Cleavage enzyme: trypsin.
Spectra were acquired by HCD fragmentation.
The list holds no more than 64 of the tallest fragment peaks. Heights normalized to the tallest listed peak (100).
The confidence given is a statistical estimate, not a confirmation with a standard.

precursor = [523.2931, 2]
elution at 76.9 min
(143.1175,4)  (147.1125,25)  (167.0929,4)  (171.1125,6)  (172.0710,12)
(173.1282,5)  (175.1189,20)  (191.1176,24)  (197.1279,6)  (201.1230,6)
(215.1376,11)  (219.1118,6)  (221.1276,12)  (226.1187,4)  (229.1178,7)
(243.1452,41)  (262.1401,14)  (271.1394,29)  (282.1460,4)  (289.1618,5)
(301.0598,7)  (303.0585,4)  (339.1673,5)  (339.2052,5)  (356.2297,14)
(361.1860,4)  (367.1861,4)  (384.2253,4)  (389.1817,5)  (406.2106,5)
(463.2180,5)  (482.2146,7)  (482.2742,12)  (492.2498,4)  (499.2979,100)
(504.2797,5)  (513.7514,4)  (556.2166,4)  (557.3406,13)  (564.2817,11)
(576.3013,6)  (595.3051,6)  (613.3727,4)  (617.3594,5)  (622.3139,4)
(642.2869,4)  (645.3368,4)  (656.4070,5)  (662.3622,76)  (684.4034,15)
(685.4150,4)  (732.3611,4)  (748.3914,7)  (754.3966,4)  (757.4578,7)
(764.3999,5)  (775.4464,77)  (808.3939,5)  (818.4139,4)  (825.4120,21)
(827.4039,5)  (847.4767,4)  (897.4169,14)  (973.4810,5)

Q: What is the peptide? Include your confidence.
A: GGGVLYPINR
Assignment confidence: 99%

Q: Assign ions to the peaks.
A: 499.30 (y4), 775.45 (y6), 662.36 (y5), 243.15 (a4), 271.14 (b4), 175.12 (y1), 356.23 (a5), 482.27 (y4-NH3), 172.07 (b3), 289.16 (y2), 645.34 (y5-NH3), 384.23 (b5)

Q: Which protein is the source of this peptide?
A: C4-dicarboxylate ABC transporter (B9G79_09660, A0A1Z3N8N7, Bdellovibrio bacteriovorus), residues 155 to 164.

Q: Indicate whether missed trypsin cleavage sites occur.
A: No, none.